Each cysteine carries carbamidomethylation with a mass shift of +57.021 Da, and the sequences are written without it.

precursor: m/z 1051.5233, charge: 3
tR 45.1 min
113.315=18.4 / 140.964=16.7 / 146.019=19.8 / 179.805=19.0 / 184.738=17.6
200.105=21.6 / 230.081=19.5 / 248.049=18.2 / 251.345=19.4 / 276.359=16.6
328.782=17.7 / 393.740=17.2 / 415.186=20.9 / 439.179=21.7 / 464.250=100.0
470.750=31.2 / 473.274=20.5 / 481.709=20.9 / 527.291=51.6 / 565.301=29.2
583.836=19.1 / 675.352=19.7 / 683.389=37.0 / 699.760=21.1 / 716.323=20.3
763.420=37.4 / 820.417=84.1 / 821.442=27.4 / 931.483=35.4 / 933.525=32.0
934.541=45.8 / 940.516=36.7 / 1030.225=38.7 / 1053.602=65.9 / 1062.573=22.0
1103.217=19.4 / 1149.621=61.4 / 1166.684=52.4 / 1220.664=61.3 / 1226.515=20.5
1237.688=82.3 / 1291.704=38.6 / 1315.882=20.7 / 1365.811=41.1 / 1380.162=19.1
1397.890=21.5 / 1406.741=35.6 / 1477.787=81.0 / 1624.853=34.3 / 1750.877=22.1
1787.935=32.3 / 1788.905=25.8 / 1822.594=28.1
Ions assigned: [(464.250, "y4"), (565.301, "y5 +T"), (820.417, "y8 +GPT"), (933.525, "y9 +L"), (1062.573, "y10 +E"), (470.750, "b9²⁺"), (527.291, "b10²⁺ +L"), (583.836, "b11²⁺ +L"), (1237.688, "b12 +A"), (683.389, "b13²⁺ +Q"), (1149.621, "b11-NH3"), (1220.664, "b12-NH3")]
Proposed sequence: VPSRVTNGELLAQYM(ox)ADAASELGPTTPYGK (good)
Error: -0.5 ppm
Bond coverage: 10 of 29
Species: Homo sapiens
Order not shown by the fragments: V1-E9, Y14-S20, G23-T25, P27-K30

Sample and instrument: The sample comes from Homo sapiens. Digest: trypsin. Frag. method: HCD.